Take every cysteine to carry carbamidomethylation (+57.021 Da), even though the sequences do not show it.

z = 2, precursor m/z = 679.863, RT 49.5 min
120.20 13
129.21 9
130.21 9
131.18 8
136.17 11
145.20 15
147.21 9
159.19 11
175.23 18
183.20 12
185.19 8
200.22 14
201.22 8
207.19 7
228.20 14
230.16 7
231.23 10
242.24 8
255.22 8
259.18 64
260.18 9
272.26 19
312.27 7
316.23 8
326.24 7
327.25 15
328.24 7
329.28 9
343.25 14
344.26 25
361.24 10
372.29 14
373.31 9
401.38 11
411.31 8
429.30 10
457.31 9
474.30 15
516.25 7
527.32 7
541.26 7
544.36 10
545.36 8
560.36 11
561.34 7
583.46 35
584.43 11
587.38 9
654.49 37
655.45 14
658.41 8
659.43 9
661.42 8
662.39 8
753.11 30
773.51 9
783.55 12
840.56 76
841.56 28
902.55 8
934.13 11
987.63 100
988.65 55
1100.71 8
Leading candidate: SGNIFGEAPITPR
Match probability: 99%
Close rivals: -
Modifications: none | Chemical formula: C60H95N17O19 | Intensity explained: 58% | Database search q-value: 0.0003 | Taxon: Trypanosoma brucei | Order taken from the database: S1-G2, P9-I10
Peak assignments: [(120.20, "imm(F)"), (145.20, "b2"), (175.23, "y1"), (231.23, "a3"), (242.24, "b3-NH3"), (255.22, "y2-NH3"), (259.18, "b3"), (272.26, "y2"), (344.26, "a4"), (372.29, "b4"), (373.31, "y3"), (583.46, "y5"), (584.43, "y5 isotope"), (654.49, "y6"), (655.45, "y6 isotope"), (783.55, "y7"), (840.56, "y8"), (841.56, "y8 isotope"), (987.63, "y9"), (988.65, "y9 isotope"), (1100.71, "y10")]

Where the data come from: The sample derives from Trypanosoma brucei. Sample details: strain: procyclic form 29-13; material: mitochondrial extract; extract: streptavidin pulldown of biotinylated proteins; genotype: RESC8-TurboID, RESC14 RNAi. Digestion enzyme: trypsin. Fragmentation: HCD; instrument: Orbitrap Fusion Lumos. Fragment masses are of low resolution, good to about 0.5 m/z.